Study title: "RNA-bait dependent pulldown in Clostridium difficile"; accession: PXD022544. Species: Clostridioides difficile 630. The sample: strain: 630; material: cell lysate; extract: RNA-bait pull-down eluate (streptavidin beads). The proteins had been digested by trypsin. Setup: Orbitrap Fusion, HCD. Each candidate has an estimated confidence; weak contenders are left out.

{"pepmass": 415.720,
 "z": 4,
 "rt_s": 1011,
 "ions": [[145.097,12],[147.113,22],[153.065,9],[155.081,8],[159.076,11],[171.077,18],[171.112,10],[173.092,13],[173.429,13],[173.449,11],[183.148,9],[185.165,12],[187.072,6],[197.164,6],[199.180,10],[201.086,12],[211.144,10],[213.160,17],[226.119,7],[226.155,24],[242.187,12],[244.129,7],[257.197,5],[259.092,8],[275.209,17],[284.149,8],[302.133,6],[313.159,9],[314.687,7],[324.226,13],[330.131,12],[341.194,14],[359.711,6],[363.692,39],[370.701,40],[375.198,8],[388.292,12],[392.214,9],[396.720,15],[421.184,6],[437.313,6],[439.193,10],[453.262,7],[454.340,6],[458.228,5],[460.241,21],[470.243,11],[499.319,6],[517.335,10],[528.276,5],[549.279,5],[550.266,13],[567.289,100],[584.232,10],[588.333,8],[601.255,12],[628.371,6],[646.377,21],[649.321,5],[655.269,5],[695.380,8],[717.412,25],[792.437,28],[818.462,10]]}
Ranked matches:
  AVKDNQDATAEELKK | high, 99%
Mods: none
Elemental formula: C69H118N20O27
Monoisotopic mass: 1658.8475 Da
Explained intensity: 19%
Protein's organism: Clostridioides difficile
Neutral mass: 1658.851 Da
Fragment matches:
- 147.113: y1
- 171.112: b2
- 257.197: y2-H2O
- 275.209: y2
- 314.687: y5-H2O++
- 388.292: y3
- 499.319: y4-H2O
- 517.335: y4
- 528.276: b5
- 628.371: y5-H2O
- 646.377: y5
- 717.412: y6
- 818.462: y7